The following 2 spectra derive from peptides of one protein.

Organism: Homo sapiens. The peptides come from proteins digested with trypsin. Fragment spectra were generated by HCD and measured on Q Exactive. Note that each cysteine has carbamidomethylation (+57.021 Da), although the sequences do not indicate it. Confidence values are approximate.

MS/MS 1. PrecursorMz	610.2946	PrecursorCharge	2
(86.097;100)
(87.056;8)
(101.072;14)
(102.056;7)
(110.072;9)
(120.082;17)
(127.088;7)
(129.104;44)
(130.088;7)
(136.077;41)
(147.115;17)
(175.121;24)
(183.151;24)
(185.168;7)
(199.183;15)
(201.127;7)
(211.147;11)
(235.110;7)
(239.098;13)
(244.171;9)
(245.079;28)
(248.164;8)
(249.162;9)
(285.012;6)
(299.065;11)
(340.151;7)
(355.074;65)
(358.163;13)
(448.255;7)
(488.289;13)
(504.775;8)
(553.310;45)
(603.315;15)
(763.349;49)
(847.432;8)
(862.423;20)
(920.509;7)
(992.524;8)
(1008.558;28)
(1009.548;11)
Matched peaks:
| m/z | ion |
|---|---|
| 175.121 | y1 |
| 488.289 | y4 |
| 603.315 | y5 |
| 763.349 | y6 |
| 862.423 | y7 |
| 245.079 | b2 |
| 358.163 | b3 |
| 340.151 | b3-H2O |
| 102.056 | a1 |
| 86.097 | imm(L/I) |
Potential peptides:
  EDLVCDVVDR, probability 0.99

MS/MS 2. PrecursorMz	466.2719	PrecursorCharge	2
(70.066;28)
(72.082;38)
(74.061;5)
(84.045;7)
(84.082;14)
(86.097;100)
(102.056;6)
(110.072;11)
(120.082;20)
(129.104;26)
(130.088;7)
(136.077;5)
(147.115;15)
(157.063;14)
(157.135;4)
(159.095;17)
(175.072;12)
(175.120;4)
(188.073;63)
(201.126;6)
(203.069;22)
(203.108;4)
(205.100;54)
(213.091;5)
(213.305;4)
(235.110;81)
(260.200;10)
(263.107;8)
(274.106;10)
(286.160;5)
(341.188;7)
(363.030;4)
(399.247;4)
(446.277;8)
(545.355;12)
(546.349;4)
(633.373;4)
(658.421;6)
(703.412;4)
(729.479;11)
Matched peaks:
| m/z | ion |
|---|---|
| 147.115 | y1 |
| 260.200 | y2 |
| 446.277 | y3 |
| 545.355 | y4 |
| 658.421 | y5 |
| 729.479 | y6 |
| 203.069 | b2 |
| 274.106 | b3 |
| 129.104 | y1-H2O |
| 130.088 | y1-NH3 |
| 175.072 | a2 |
| 72.082 | imm(V) |
| 84.082 | imm(K-NH3) |
| 86.097 | imm(L/I) |
| 159.095 | imm(W) |
Potential peptides:
  SDAIVWLK, probability 0.99

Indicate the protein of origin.
Asparagine--tRNA ligase, cytoplasmic (NARS1, O43776).

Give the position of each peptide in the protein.
EDLVCDVVDR (355-364), SDAIVWLK (394-401).

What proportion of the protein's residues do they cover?
They cover 3% of the protein, 18 of its 548 residues.